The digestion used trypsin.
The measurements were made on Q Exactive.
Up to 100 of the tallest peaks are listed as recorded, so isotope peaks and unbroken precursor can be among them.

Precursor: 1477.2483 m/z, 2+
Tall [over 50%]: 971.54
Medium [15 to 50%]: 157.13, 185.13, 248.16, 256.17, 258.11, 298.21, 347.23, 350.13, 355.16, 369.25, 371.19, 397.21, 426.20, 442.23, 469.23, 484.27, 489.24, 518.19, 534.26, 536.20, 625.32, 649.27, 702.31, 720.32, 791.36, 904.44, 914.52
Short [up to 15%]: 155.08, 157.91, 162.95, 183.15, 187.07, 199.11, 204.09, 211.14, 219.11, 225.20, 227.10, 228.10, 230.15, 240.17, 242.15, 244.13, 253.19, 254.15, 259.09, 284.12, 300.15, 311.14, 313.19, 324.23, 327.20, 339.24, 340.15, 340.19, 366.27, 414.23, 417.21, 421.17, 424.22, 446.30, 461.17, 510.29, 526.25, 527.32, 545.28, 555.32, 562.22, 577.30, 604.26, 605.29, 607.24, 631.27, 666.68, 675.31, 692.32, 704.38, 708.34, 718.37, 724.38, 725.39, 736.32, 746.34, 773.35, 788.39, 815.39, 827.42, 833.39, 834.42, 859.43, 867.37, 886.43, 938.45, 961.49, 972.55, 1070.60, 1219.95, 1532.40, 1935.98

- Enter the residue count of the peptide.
  27 residues in total.

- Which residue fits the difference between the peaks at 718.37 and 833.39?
  Here the gap is 115.02, a match for aspartate (D) with its residue mass of 115.03.

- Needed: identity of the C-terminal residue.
  Lysine, i.e. K.

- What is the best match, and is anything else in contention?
  AILAGEYDALPEQAFYMVGPIEEVVTK
P(correct): 0.99

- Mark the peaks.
  971.54 → y9
185.13 → b2
904.44 → b9
355.16 → int. PEQ
298.21 → b3
258.11 → int. AGE
350.13 → int. GEY
914.52 → y8
371.19 → int. LAGE
397.21 → int. DALP
157.13 → a2
426.20 → int. PEQA
469.23 → int. PIEE
248.16 → y2
369.25 → b4
347.23 → y3
446.30 → y4
1070.60 → y10
833.39 → b8
555.32 → b6
421.17 → int. AGEY
704.38 → y6
886.43 → b9-H2O
300.15 → int. DAL
527.32 → a6
815.39 → b8-H2O
340.19 → int. LPE
718.37 → b7
242.15 → int. LAG
254.15 → int. VGP
230.15 → y2-H2O
972.55 → y9 M+1

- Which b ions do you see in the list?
  b2, b3, b4, b6, b7, b8 and b9.

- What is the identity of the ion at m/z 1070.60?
  Identity of m/z 1070.60: y10 - the last 10 residues (VGPIEEVVTK), charge 1+.

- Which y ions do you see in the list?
  y2, y3, y4, y6, y8, y9 and y10.